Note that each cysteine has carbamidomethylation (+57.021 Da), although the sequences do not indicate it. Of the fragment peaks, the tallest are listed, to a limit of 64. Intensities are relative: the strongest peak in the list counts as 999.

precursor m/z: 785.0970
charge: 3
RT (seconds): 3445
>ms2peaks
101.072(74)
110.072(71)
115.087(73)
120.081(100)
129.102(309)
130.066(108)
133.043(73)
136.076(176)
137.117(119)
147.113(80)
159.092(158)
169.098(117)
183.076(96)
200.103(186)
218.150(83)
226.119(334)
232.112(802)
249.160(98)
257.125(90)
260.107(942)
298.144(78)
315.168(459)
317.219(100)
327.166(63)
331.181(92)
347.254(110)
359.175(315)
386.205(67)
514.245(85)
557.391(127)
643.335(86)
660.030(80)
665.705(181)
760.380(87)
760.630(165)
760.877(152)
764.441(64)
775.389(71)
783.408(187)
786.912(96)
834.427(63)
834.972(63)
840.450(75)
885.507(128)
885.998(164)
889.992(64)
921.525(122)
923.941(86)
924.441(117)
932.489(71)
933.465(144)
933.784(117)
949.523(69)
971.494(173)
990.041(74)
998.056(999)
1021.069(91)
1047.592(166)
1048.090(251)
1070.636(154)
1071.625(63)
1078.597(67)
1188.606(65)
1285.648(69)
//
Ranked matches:
  CVVPQTTVILNNDRQNAIVAK, probability 90%
Modified residues: only the fixed ones
Molecular formula: C100H173N31O32S
Monoisotopic mass: 2352.2584 Da
Bonds covered: 8 of 20
Source protein: Protein BANP (BANP, Q8N9N5)
Protein positions: 113-133
Neutral mass: 2352.269 Da
Peak annotations:
y1 147.113
y2 218.150
y3 317.219
y15++ 834.972
y16++ 885.507
y17++ 949.523
y18++ 998.056
y18+++ 665.705
y19++ 1047.592
b2 260.107
b3 359.175
y1-H2O 129.102
a1 133.043
a2 232.112
a3 331.181
int PQT 327.166
immonium Q 101.072
y19++ isotope 1048.090

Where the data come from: The specimen is from Homo sapiens. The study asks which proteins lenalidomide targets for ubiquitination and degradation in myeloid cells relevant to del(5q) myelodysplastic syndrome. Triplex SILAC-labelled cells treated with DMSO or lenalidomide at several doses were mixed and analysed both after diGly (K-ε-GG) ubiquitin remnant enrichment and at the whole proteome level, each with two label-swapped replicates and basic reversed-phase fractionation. Conditions of this sample: extract: whole proteome; method: triplex SILAC (light/medium/heavy), basic reversed-phase fractionation, Q Exactive; silac mix: light DMSO, medium lenalidomide 1 uM, heavy lenalidomide 10 uM; fraction: 10. Proteins were digested with trypsin. Peptides were fragmented with HCD.